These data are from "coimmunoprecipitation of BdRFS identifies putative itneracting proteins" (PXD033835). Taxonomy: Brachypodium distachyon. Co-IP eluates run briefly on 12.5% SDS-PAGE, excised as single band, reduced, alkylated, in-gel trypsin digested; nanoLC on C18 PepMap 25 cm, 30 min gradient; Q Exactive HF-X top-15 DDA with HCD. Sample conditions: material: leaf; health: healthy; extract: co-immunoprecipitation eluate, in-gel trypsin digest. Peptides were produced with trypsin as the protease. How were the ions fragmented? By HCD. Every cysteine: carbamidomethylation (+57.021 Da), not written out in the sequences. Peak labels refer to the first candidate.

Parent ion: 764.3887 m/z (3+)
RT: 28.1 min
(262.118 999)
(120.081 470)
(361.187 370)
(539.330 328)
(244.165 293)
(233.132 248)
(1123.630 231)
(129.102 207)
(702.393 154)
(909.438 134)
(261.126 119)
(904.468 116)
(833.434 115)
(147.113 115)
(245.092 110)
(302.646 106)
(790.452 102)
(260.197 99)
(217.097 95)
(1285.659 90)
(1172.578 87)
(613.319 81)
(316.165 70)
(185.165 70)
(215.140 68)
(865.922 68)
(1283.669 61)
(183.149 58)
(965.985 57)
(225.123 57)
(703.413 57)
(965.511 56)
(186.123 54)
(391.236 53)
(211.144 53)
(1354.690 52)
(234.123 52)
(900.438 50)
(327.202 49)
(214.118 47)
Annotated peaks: y1 = 147.113; y2 = 260.197; y3 = 391.236; y7 = 703.413; y8 = 790.452; y11 = 1123.630; y12 = 1283.669; y13 = 1354.690; y17^2 = 865.922; y18^2 = 909.438; y19^2 = 965.985; b2 = 262.118; b3 = 361.187; y1-18 = 129.102; y18-18^2 = 900.438; b2-17 = 245.092; a2 = 234.123; int(NV-28) = 186.123; int(NV) = 214.118; int(NVL) = 327.202; immonium F = 120.081
Sequences that fit:
- FNVLSGTSMACPHVSGIAAMLK	confident, 99%
Modifications: only the fixed ones | Theoretical neutral mass: 2290.1272 Da | Matched intensity: 60% | Protein: Subtilisin-like protease (BRADI_2g51440v3, A0A0Q3N0I0) | Position in protein: 542-563 | Protein's organism: Brachypodium distachyon | Neutral mass: 2290.144 Da | Order not fixed by the main ion series: F1-N2, G6-M9, P12-V14, G16-A19